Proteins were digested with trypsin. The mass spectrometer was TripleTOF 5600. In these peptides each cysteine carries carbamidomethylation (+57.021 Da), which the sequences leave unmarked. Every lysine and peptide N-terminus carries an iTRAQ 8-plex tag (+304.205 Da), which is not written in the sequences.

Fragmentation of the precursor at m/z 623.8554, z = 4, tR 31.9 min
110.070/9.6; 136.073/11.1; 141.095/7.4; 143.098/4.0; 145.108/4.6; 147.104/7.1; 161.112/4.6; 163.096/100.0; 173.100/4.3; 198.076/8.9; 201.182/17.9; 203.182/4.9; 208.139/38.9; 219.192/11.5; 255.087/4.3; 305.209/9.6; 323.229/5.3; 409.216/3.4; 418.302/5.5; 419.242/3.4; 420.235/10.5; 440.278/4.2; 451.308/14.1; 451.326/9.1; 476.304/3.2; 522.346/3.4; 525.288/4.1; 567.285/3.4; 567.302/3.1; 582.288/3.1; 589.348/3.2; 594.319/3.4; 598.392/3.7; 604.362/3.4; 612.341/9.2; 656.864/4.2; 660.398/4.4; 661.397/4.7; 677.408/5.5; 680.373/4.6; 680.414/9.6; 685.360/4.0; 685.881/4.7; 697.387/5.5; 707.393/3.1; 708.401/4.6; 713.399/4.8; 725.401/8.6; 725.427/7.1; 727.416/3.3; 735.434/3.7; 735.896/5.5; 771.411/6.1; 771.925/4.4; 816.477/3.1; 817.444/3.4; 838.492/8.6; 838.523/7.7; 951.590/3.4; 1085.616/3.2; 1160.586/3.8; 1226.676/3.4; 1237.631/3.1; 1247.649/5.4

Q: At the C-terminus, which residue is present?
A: K = lysine.

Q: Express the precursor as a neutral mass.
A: Neutral mass: 2491.392 Da; formula: (m/z − 1.00728) × 4.

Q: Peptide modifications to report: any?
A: None.

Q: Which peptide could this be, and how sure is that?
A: YGSLIIATGSSASRFPEK, confident

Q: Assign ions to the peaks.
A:
- immonium Y, 136.073
- cleaved tag, 305.209
- b(3), 612.341
- y(1), 451.326
- b(4), 725.401
- b(5), 838.492
- y(12)++, 771.411
- y(11)++, 735.896
- y(3), 677.408
- y(3)-NH3, 660.398
- a(1), 440.278
- y(9)++, 656.864
- b(2), 525.288
- y(10)++, 685.360
- b(6), 951.590
- b(3)-H2O, 594.319
- b(4)-H2O, 707.393

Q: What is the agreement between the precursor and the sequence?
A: Since the calculated m/z is 623.8547, the error works out to +1.2 ppm.